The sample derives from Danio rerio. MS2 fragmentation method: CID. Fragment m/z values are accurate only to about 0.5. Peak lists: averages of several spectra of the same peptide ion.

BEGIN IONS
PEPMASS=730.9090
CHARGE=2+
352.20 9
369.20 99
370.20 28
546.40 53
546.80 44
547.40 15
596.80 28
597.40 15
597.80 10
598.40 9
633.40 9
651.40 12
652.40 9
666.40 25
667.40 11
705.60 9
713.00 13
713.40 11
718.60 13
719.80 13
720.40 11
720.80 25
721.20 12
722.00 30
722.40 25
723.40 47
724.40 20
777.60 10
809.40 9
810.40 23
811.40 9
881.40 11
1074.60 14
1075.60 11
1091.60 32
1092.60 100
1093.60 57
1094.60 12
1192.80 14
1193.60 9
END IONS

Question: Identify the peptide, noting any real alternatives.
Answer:
  (ac)-LITPLASGPAEPPR [very high]

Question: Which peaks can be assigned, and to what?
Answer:
y3	369.20
y6	666.40
y7	723.40
y8	810.40
y9	881.40
y11	1091.60
y11++	546.40
y12++	596.80
b3	370.20
b6	651.40
b11	1092.60
b6-H2O	633.40
b7-H2O	720.40
b3-H2O or y3-NH3	352.20
b11-H2O or y11-NH3	1074.60
prec-H2O++	722.00
y6 isotope	667.40
y7 isotope	724.40
y8 isotope	811.40
b11 isotope	1093.60

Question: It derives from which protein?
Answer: L-lactate dehydrogenase B-A chain (ldhba, Q9PVK4), residues 8 to 21.